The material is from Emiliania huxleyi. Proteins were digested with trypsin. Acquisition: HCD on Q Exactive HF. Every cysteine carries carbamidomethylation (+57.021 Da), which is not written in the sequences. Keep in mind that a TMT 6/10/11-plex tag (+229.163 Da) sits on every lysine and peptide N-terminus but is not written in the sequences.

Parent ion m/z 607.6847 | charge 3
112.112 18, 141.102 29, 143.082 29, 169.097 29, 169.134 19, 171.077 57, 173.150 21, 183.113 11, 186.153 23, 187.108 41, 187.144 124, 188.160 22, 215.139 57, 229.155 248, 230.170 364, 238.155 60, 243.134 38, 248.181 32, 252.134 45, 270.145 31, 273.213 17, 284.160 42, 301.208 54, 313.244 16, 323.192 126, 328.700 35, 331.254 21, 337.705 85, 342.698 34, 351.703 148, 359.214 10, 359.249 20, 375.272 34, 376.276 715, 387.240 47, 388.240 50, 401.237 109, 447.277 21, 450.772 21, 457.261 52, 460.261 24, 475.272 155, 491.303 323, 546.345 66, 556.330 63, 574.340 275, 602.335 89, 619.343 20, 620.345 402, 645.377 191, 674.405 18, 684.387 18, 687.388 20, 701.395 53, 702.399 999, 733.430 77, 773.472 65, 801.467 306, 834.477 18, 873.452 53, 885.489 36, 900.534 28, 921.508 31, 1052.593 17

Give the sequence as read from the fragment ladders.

Precursor m/z 607.6847 at 3+ works out to 1820.032 Da neutral mass.

Take water plus a proton (19.018) as the start and read the y series from the C-terminus:
y1 376.276: +357.258 = K(+229.16)
y2 491.303: +115.027 = D
y3 620.345: +129.042 = E
y4 733.430: +113.085 = L/I
y5 834.477: +101.047 = T
y6 921.508: +87.031 = S
MH+ exceeds the last y ion by 899.53, corresponding to unidentified residues

The b series is read from the N-terminus and starts from a proton (1.007):
b1 301.208: +300.201 = A with the terminal +229.16
b2 388.240: +87.032 = S
b3 475.272: +87.032 = S
b4 574.340: +99.068 = V
b5 645.377: +71.037 = A
b6 702.399: +57.022 = G
b7 801.467: +99.068 = V
b8 900.534: +99.067 = V

The peptide that matches is ASSVAGVVSTLEDK, with a calculated mass of 1820.030 Da. The steps do not tell L from I, so the letters chosen there are not shown by the ladders.

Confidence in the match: 99%
Labelled peaks: 169.097 int. SV-H2O | 187.108 int. SV | 187.144 int. TL-CO | 215.139 int. TL | 230.170 cleaved tag | 243.134 int. LE | 273.213 a1 | 301.208 b1 | 359.249 y1-NH3 | 376.276 y1 | 388.240 b2 | 401.237 int. VSTL | 447.277 a3 | 457.261 b3-H2O | 475.272 b3 | 491.303 y2 | 546.345 a4 | 556.330 b4-H2O | 574.340 b4 | 602.335 y3-H2O | 620.345 y3 | 645.377 b5 | 674.405 a6 | 684.387 b6-H2O | 702.399 b6 | 733.430 y4 | 773.472 a7 | 801.467 b7 | 834.477 y5 | 900.534 b8 | 921.508 y6